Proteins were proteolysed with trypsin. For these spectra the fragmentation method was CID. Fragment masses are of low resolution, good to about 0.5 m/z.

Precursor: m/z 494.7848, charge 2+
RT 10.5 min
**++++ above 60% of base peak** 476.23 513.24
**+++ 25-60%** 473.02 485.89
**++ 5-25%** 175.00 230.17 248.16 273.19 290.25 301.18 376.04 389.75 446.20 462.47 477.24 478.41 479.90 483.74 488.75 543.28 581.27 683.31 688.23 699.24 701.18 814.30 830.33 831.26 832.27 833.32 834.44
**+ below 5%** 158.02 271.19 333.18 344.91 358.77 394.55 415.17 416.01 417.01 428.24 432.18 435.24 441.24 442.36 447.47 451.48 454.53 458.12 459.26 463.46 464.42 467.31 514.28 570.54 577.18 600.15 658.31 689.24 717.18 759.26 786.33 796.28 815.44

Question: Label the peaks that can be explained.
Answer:
476.23	y4
513.24	b3
485.89	prec-18^2
688.23	y6
814.30	b6
301.18	b1
477.24	y4+i
701.18	b5
175.00	y1
273.19	a1
683.31	b5-18
815.44	b6+i
459.26	y4-17
514.28	b3+i
271.19	y2-17
458.12	y4-18
689.24	y6+i
600.15	b4
158.02	y1-17
796.28	b6-18

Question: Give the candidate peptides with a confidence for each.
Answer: (+229.16)-APDSTLR (very likely, 95%)